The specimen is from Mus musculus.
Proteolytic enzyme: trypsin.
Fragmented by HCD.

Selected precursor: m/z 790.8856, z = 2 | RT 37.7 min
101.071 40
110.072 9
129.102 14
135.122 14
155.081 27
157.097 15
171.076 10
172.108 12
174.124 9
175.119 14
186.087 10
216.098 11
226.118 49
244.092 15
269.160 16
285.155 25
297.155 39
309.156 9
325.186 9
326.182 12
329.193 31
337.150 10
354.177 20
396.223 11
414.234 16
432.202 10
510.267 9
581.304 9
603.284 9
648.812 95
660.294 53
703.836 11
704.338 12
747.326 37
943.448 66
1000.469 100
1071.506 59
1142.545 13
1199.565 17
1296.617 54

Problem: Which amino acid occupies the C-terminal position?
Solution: That is arginine (R).

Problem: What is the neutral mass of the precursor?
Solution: The m/z less the proton mass (1.00728), all multiplied by 2, is 1579.757 Da.

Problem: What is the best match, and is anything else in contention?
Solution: VGQPGAAGPVSPMCPGR
Confidence: confident, 99%

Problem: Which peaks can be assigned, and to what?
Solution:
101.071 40 imm Q
110.072 9 ?
129.102 14 a(2)
135.122 14 ?
155.081 27 PG internal
157.097 15 b(2)
171.076 10 ?
172.108 12 ?
174.124 9 ?
175.119 14 y(1)
186.087 10 GQ internal
216.098 11 ?
226.118 49 QP internal
244.092 15 ?
269.160 16 ?
285.155 25 b(3)
297.155 39 PGAA internal
309.156 9 ?
325.186 9 AGPV internal
326.182 12 ?
329.193 31 y(3)
337.150 10 ?
354.177 20 QPGA internal
396.223 11 ?
414.234 16 ?
432.202 10 y(4)
510.267 9 b(6)
581.304 9 b(7)
603.284 9 ?
648.812 95 y(14)^2
660.294 53 y(6)
703.836 11 y(15)-H2O^2
704.338 12 y(15)-H2O^2 iso1
747.326 37 y(7)
943.448 66 y(9)
1000.469 100 y(10)
1071.506 59 y(11)
1142.545 13 y(12)
1199.565 17 y(13)
1296.617 54 y(14)

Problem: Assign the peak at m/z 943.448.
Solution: m/z 943.448: y(9), the last 9 residues (PVSPMCPGR), charge 1+.

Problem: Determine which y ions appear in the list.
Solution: y1, y3, y4, y6, y7, y9, y10, y11, y12, y13 and y14.

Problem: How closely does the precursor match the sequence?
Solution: That is an error of -2.1 ppm, since the calculated m/z is 790.8872.

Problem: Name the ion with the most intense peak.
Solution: The ion y(10) gives the peak at m/z 1000.469; it corresponds to the last 10 residues (GPVSPMCPGR), charge 1+.